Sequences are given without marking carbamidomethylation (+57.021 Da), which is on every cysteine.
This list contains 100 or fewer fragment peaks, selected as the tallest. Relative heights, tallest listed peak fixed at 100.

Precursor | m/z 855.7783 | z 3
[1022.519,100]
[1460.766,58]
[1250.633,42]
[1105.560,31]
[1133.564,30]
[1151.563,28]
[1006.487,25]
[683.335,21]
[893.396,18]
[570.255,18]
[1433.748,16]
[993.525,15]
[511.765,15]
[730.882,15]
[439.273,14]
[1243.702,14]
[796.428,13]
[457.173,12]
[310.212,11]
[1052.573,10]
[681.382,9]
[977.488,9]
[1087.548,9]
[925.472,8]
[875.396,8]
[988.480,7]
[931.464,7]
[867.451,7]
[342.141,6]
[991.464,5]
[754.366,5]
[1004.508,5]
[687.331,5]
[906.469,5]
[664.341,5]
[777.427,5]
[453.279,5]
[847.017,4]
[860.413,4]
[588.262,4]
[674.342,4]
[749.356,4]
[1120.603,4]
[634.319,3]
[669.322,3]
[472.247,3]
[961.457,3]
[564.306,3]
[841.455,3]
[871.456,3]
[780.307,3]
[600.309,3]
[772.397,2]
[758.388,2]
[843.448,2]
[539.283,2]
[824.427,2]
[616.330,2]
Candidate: YAAISQDSGLVPIVEPEILLDGEH
Posterior probability: 99%
Molecular formula: C115H181N27O39
Cleavages seen: 14 of 23
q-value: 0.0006
Order not shown by the fragments: Y1-Q6, S8-G9, P12-I13, G22-H24
Peak labels:
310.212	internal-LVP
342.141	y3
457.173	y4
511.765	y9++
570.255	y5
634.319	b6
681.382	internal-PEILLD
683.335	y6
730.882	y13++
749.356	b7
796.428	y7
875.396	b9-H2O
893.396	b9
925.472	y8
988.480	b10-H2O
1004.508	y9-H2O
1006.487	b10
1022.519	y9
1087.548	b11-H2O
1105.560	b11
1133.564	y10-H2O
1151.563	y10
1250.633	y11
1460.766	y13

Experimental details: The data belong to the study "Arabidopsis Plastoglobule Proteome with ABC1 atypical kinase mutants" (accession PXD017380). The sample derives from Arabidopsis thaliana. Sample conditions: strain: Col-0; time: 2.5 weeks growth; medium: soil, 16 hour photoperiod. Proteins were proteolysed with trypsin. Data acquired on Q Exactive.